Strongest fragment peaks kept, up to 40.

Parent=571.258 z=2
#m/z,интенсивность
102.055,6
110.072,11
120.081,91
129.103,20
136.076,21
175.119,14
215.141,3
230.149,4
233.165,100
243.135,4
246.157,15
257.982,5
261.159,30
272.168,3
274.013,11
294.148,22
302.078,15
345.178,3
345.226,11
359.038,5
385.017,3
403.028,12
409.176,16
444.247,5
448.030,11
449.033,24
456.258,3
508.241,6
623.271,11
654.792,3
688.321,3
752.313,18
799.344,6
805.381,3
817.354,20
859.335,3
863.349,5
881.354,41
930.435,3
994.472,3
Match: FLEEDVDM[+15.9949]K [firm]
Mods: oxidation on M8; Formula: C49H76N10O19S; Monoisotopic mass: 1140.5009 Da; Explained intensity: 69%; Bond coverage: 6 of 8; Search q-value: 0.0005; Protein: Cytochrome P450 98A3 (CYP98A3, O22203); Protein positions: 414-422; Neutral mass: 1140.501 Da
Assignments:
233.17: a2
120.08: immonium F
881.35: y7
261.16: b2
294.15: y2
817.35: y7-CH4SO
129.10: y1-H2O
752.31: y6
409.18: y3
623.27: y5
508.24: y4
102.06: immonium E
863.35: y7-H2O
444.25: y4-CH4SO
243.14: int(LE)
230.15: y2-CH4SO
345.18: y3-CH4SO
930.44: y8-CH4SO
215.14: int(LE-CO)

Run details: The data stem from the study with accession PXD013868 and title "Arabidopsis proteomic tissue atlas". The sample was taken from Arabidopsis thaliana. Conditions of this sample: strain: Columbia-0; genotype: wild type. The protease here was trypsin. Fragmentation was carried out by HCD, with Q Exactive HF as the instrument.